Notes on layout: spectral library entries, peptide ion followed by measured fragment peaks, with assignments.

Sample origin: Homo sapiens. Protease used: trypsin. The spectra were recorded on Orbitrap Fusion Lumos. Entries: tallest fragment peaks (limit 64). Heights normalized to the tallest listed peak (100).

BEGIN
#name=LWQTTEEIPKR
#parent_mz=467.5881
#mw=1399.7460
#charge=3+
#m/e|Relative intensity|Annotation
129.102|47|
130.086|21|
132.080|10|
136.075|68|
141.102|75|
147.112|27|
159.091|43|Imm-W
169.096|10|
170.060|20|
171.110|10|
175.118|37|y(1)
181.097|11|
185.092|13|
187.086|24|
203.102|11|
207.112|57|
212.103|13|
217.135|14|
221.103|11|
226.154|11|
230.114|11|
233.092|11|
233.129|18|
235.108|17|
242.151|10|
246.183|10|
249.123|17|
259.092|11|
272.174|64|a(2)
278.113|17|
300.171|28|b(2)
304.130|14|
306.159|35|
316.108|12|
320.125|15|
323.137|11|
342.196|18|
377.212|11|
380.159|44|
396.270|12|
400.267|100|y(3)
423.200|17|
428.849|10|
454.212|12|
460.287|15|
472.285|11|
487.269|28|y(8)++
513.352|31|y(4)
520.798|11|
529.348|10|
542.291|71|y(9)-H2O++
551.299|12|y(9)++
572.225|10|
573.333|48|
642.391|39|y(5)
658.367|47|
660.399|30|
683.380|15|
694.363|16|
701.392|52|
771.436|32|y(6)
772.449|14|
872.484|51|y(7)
973.530|38|y(8)
END
Reliability: 99%

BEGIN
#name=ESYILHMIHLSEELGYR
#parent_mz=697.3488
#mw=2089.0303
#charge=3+
#m/e|Relative intensity|Annotation
156.361|7|
171.076|9|
175.118|10|y(1)
183.149|12|
183.696|7|
189.086|15|a(2)
197.127|9|
199.072|14|b(2)-H2O
213.264|9|
217.082|15|b(2)
223.154|9|int(LH-CO)
228.097|10|
234.123|10|
241.080|8|
249.161|15|
251.150|27|int(LH)
263.286|9|
269.107|10|int(HM)
312.238|9|
338.183|9|y(2)
345.230|9|
362.134|27|b(3)-H2O
364.182|14|
382.189|32|int(LHM)
395.202|16|y(3)
491.257|13|y(4)-NH3
508.287|15|y(4)
552.276|11|y(9)++
563.280|13|
604.344|12|
632.328|12|
637.320|13|
675.338|10|
691.348|13|precursor-H2O+++
691.672|18|precursor-NH3+++
702.812|9|
711.449|11|
717.431|10|
742.870|43|y(12)++
766.378|16|y(6)
799.410|19|y(13)++
838.380|10|
853.403|100|y(7)
856.438|12|
863.515|10|
864.484|16|
922.430|17|
953.552|11|
966.489|53|y(8)
969.484|11|b(8)-H2O
970.467|13|
1035.503|20|
1103.547|54|y(9)
1163.648|13|
1164.645|30|
1216.633|34|y(10)
1228.772|11|
1325.811|12|
1326.753|11|
1347.673|20|y(11)
1348.668|20|y(11) 13C
END
Reliability: 99%

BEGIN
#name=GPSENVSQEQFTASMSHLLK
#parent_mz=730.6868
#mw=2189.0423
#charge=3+
#m/e|Relative intensity|Annotation
175.118|9|
178.217|22|
186.123|10|
189.087|10|int(SE-CO)
197.091|9|
216.098|22|int(SQ)
217.081|11|int(SE)
231.112|12|
240.098|10|int(QE-H2O)
242.113|22|b(3)
246.090|19|
258.108|14|int(QE)
260.196|13|y(2)
338.183|9|int(SHL)
341.219|9|
343.161|10|a(4)
345.142|14|int(SQE)
353.147|15|b(4)-H2O
371.155|9|b(4)
373.281|10|y(3)
468.174|13|b(5)-NH3
473.197|12|int(SQEQ)
485.199|13|b(5)
510.342|14|y(4)
549.229|12|
556.265|18|
566.256|11|b(6)-H2O
567.242|32|b(6)-NH3
584.267|30|b(6)
597.371|25|y(5)
607.825|9|
627.286|15|
631.299|11|
669.335|10|
722.357|9|
728.406|23|y(6)
781.346|9|b(8)-H2O
799.353|18|b(8)
801.449|8|
803.896|14|y(14)++
815.444|65|y(7)
841.418|13|
857.503|11|
865.400|9|
872.493|10|
875.399|10|
886.481|80|y(8)
910.433|10|
911.396|9|
928.402|15|b(9)
947.499|10|
987.528|100|y(9)
1000.524|9|
1039.445|9|
1056.452|24|b(10)
1114.562|10|
1115.566|25|
1134.595|72|y(10)
1214.626|10|
1245.634|9|y(11)-NH3
1246.641|10|y(11)-NH3 13C
1262.651|15|y(11)
1374.664|8|y(12)-NH3
1391.692|19|y(12)
END
Reliability: 99%